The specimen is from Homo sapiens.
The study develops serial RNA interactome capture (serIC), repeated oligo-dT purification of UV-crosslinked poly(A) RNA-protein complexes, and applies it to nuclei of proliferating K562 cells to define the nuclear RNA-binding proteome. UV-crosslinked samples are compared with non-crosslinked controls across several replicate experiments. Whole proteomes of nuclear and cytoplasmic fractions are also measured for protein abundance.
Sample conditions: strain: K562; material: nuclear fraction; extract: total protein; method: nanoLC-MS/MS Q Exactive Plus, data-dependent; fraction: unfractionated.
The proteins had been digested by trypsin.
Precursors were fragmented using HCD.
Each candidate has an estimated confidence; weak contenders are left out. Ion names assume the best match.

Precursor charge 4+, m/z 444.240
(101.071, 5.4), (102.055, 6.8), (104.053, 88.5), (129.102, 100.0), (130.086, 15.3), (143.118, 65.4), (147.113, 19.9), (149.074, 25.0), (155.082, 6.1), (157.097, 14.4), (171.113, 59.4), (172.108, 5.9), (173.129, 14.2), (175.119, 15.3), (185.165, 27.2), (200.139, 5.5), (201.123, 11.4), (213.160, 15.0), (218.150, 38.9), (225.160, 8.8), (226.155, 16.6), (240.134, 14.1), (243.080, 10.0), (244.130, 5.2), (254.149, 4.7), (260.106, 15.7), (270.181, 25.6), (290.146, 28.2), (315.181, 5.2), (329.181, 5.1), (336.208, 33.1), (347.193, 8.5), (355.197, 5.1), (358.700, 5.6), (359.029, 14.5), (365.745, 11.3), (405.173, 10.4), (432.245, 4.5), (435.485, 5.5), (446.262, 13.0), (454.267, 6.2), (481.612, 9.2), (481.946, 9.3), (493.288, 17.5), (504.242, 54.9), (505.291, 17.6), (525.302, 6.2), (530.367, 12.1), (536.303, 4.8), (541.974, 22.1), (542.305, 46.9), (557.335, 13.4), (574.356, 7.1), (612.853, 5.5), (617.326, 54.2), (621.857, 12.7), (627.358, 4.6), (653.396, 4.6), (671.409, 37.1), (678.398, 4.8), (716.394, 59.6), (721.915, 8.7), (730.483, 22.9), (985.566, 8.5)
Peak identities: 101.071 imm Q; 102.055 imm E; 104.053 imm M; 129.102 y1-18; 130.086 y1-17; 147.113 y1; 200.139 y2-18; 201.123 y2-17; 218.150 y2; 243.080 b2-17; 260.106 b2; 329.181 y3-18; 336.208 y6(2+); 347.193 y3; 355.197 internal-GSLP; 446.262 y4; 454.267 internal-PKVE; 481.612 y14(3+); 481.946 y14(3+)+i; 493.288 y10(2+); 505.291 y15(3+); 525.302 internal-PKVEA; 557.335 y11(2+); 574.356 y5; 612.853 y12-18(2+); 621.857 y12(2+); 653.396 y6-18; 671.409 y6; 678.398 y13(2+); 721.915 y14(2+); 985.566 y10
Proposed peptide: MQASIEKGGSLPKVEAK as its M+1 isotope
Assignment confidence: 80%
Other possibilities: MQ[+0.9840]ASIEKGGSLPKVEAK [10%]
Precursor neutral mass: 1772.931 Da (M+1 peak)